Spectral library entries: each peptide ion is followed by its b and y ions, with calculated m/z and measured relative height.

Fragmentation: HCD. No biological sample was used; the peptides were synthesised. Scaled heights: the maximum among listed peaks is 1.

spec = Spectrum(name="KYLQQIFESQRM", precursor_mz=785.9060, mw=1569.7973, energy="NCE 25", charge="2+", mass=np.array([292.17,306.16,405.25,434.22,521.25,533.31,583.78,640.33,650.29,661.37,711.38,721.86,774.45,797.36,910.45,921.52,1038.50,1050.56,1137.59,1166.56,1279.65,1442.71]), rel=np.array([0.23,0.13,0.26,0.08,0.47,0.12,0.05,0.09,0.30,0.16,0.34,0.13,0.36,1.00,0.61,0.12,0.68,0.13,0.05,0.56,0.55,0.23]), assignment=["b2","y2","b3","y3","y4","b4","y9++","y10++","y5","b5","b11++","y11++","b6","y6","y7","b7","y8","b8","b9","y9","y10","y11"])

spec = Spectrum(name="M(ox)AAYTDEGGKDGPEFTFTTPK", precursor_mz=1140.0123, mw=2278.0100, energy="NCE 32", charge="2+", mass=np.array([147.11,219.08,244.17,290.12,345.21,446.26,453.18,554.23,593.33,669.25,694.38,741.37,798.30,805.89,841.45,863.40,912.34,913.93,995.46,1030.98,1040.44,1066.49,1067.54,1124.56,1155.46,1212.48,1239.59,1367.68,1424.71,1481.73,1610.77,1686.70,1725.80,1989.91]), rel=np.array([0.10,0.64,1.00,0.62,0.26,0.13,0.10,0.04,0.14,0.06,0.14,0.03,0.03,0.06,0.13,0.07,0.02,0.12,0.15,0.13,0.02,0.06,0.13,0.41,0.11,0.02,0.23,0.08,0.10,0.21,0.09,0.02,0.10,0.05]), assignment=["y1","b2","y2","b3","y3","y4","b4","b5","y5","b6","y6","y14++","b7","y15++","y7","y16++","b9","y17++","y18++","y19++","b10","y20++","y9","y10","b11","b12","y11","y12","y13","y14","y15","b16","y16","y18"])

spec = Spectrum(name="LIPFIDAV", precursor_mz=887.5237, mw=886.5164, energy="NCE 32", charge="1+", mass=np.array([189.12,227.18,304.15,324.23,417.23,471.30,564.30,584.38,661.36,770.44,774.44]), rel=np.array([0.08,0.09,0.05,0.06,0.12,0.19,0.03,0.03,1.00,0.02,0.03]), assignment=["y2","b2","y3","b3","y4","b4","y5","b5","y6","b7","y7"])

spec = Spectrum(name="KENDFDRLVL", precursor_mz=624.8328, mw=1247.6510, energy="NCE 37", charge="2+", mass=np.array([132.10,231.17,258.14,372.19,453.21,487.21,496.26,500.36,509.75,559.29,615.38,634.28,749.31,762.45,877.48,905.41,991.52,1018.50,1117.56,1120.56]), rel=np.array([0.05,0.04,0.09,0.03,0.23,0.08,0.06,0.41,0.08,0.07,0.13,0.02,0.06,0.68,0.29,0.05,1.00,0.04,0.02,0.94]), assignment=["y1","y2","b2","b3","b7++","b4","y8++","y4","b8++","b9++","y5","b5","b6","y6","y7","b7","y8","b8","b9","y9"])

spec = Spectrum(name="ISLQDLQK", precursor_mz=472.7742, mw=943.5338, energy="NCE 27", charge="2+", mass=np.array([147.11,201.12,275.17,372.72,388.26,416.23,442.27,503.28,557.29,631.34,744.43,831.46]), rel=np.array([0.06,0.27,0.06,0.10,0.07,0.02,0.02,0.14,0.04,0.26,0.59,1.00]), assignment=["y1","b2","y2","y6++","y3","y7++","b4","y4","b5","y5","y6","y7"])

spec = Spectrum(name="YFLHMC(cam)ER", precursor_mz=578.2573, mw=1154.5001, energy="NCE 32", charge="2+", mass=np.array([175.12,304.16,311.14,366.65,423.19,424.22,464.19,496.73,561.28,595.23,692.32,732.29,845.38,981.40,992.44]), rel=np.array([0.11,0.03,0.46,0.95,0.44,0.02,0.22,0.27,0.05,0.85,0.02,1.00,0.73,0.01,0.11]), assignment=["y1","y2","b2","y5++","y6++","b3","y3","y7++","b4","y4","b5","y5","y6","b7","y7"])